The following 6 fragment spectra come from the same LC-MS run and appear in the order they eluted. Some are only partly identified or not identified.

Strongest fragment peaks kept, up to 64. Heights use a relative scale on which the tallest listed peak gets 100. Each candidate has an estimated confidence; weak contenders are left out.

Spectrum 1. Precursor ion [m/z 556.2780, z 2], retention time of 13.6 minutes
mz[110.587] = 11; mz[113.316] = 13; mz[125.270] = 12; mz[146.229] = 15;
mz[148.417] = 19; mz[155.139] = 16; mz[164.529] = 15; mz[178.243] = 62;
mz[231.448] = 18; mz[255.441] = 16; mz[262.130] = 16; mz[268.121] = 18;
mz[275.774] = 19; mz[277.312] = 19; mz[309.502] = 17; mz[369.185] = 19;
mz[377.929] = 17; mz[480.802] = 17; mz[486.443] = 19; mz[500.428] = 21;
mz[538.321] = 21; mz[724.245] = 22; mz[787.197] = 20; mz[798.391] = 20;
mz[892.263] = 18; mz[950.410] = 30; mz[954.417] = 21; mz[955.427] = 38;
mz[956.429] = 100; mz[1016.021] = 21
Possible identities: not identified

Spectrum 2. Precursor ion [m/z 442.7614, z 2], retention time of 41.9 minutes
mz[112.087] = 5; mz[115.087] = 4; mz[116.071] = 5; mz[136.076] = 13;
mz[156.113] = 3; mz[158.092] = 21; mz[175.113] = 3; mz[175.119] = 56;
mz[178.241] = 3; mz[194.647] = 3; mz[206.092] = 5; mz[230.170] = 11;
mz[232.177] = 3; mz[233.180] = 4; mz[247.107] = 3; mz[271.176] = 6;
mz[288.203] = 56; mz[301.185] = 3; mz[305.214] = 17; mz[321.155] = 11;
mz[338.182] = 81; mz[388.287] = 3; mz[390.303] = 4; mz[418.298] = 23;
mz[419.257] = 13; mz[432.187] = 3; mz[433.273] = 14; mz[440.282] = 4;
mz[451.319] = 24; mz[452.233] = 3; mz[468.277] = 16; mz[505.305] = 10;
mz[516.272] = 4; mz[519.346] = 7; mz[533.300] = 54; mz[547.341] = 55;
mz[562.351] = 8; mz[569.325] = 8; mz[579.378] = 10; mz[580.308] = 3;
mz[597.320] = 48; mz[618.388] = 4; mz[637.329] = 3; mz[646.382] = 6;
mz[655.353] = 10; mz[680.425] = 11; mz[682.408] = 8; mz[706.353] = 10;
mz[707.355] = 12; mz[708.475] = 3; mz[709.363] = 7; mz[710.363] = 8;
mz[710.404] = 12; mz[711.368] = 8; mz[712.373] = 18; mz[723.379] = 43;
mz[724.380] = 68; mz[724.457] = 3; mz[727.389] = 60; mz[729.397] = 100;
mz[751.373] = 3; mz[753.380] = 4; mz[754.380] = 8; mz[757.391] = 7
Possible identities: none found

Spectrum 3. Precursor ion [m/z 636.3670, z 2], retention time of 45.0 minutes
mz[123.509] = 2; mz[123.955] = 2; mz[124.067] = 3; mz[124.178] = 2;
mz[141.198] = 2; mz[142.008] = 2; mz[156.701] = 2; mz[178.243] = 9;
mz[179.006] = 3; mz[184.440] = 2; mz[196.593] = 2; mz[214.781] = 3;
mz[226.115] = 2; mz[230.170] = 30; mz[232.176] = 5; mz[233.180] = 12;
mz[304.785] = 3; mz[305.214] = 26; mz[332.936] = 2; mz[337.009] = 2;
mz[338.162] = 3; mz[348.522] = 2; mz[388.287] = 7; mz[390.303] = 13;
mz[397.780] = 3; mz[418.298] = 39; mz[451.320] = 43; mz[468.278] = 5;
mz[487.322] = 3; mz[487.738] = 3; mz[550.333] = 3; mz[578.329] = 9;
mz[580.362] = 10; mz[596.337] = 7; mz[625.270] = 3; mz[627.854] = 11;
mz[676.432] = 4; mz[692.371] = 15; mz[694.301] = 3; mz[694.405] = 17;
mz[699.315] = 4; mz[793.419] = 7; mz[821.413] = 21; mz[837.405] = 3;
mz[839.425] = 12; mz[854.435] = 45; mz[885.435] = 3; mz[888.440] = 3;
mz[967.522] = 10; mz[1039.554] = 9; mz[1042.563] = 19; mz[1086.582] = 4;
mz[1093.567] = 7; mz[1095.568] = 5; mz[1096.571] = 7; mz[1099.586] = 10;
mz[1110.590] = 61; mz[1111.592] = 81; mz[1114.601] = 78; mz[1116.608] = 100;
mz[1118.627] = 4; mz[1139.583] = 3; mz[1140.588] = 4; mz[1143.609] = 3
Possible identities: no peptide assigned

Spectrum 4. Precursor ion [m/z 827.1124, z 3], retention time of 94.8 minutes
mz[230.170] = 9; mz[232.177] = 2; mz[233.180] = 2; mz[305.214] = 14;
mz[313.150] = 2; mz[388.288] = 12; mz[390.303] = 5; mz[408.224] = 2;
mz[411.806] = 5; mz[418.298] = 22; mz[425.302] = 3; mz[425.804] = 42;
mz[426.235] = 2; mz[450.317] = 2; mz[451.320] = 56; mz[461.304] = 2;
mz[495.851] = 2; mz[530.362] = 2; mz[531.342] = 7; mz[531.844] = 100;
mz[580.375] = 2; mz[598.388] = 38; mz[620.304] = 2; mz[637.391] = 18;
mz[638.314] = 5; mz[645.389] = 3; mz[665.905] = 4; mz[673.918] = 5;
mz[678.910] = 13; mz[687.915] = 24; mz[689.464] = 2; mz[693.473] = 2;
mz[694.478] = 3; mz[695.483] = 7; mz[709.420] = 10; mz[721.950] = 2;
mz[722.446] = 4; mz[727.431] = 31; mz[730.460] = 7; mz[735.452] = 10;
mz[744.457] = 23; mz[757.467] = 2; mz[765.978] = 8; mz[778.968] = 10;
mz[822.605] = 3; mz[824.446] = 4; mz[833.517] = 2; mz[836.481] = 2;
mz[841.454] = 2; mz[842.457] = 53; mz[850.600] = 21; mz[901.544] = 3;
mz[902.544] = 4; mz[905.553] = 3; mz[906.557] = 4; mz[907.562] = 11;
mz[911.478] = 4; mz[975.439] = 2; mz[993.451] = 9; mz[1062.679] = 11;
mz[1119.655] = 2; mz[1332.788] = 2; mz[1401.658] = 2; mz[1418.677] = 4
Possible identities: none found

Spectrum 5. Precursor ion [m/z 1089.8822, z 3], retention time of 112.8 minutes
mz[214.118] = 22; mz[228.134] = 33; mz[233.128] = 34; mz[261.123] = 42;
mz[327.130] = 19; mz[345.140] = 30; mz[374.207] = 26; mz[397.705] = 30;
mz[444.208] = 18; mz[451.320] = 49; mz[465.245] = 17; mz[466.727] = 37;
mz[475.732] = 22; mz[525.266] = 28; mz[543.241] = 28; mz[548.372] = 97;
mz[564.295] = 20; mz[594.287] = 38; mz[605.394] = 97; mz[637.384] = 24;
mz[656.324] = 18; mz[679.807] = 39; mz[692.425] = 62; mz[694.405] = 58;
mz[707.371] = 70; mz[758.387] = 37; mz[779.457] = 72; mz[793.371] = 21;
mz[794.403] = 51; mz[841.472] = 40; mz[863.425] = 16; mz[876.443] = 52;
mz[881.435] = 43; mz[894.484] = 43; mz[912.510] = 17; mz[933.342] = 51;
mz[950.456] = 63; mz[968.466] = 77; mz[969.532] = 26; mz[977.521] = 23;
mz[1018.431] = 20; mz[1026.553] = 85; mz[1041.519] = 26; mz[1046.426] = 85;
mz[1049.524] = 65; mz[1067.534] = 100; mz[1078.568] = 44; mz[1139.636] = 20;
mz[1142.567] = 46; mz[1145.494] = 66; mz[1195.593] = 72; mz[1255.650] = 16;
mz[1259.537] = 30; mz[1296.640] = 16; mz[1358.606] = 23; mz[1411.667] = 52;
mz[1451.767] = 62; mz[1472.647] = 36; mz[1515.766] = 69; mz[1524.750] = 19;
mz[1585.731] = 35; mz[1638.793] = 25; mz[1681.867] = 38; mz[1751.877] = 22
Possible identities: no peptide assigned
Part of the spectrum fits: [TMTpro]-C[Carbamidomethyl]ELSSSVQTDINLPYLTM[Oxidation]DSSGPK[TMTpro], 3+, precursor 1089.55. Ions: 451.320 = y1, 548.372 = y2, 594.287 = b2, 605.394 = y3, 692.425 = y4, 707.371 = b3, 779.457 = y5, 794.403 = b4, 881.435 = b5, 894.484 = y6, 968.466 = b6, 1041.519 = y7, 1067.534 = b7, 1142.567 = y8, 1195.593 = b8, 1255.650 = y9, 1296.640 = b9, 1411.667 = b10, 1515.766 = y11, 1524.750 = b11, 1638.793 = b12, 1751.877 = b13

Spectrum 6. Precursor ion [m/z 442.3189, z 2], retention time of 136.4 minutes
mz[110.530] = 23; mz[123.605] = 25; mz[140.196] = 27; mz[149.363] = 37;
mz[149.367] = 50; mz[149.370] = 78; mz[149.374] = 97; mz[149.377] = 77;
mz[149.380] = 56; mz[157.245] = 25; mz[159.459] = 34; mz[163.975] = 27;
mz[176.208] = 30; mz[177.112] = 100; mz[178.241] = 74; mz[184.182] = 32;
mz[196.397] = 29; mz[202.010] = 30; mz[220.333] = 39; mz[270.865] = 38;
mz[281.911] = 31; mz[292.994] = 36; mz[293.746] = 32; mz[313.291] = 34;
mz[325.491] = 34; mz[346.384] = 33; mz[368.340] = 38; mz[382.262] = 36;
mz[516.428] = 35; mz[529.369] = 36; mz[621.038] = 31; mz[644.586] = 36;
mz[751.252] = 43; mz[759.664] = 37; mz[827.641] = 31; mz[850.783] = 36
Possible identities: unassigned

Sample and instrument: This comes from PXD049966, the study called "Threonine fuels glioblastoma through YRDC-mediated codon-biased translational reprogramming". The sample was obtained from Homo sapiens. Conditions of this sample: strain: GSC456; material: glioblastoma stem cells; health: glioblastoma; fraction: 04. Protein digestion was performed with trypsin. How were the spectra acquired? On Orbitrap Fusion Lumos, using HCD.